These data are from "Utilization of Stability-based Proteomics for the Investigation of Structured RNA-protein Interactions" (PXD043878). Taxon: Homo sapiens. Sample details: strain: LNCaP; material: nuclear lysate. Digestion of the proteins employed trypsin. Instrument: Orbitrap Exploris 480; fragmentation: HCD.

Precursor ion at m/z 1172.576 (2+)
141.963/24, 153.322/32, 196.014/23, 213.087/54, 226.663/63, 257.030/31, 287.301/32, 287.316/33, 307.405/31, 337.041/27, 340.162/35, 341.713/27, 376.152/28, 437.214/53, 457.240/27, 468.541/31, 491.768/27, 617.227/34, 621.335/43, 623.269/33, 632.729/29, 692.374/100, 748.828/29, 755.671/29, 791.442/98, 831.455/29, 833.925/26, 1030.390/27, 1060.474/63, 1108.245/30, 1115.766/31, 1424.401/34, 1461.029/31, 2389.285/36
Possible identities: {"[+304.2071]-MGQAVPAPTGAPPGGQPDYSAA": "toss-up"}
Neutral mass: 2343.137 Da
Assignments: y6+ (623.269); b3+ (621.335); b4+ (692.374); b5+ (791.442); internal PGGQ (340.162); internal PDY (376.152); internal PPGGQ (437.214)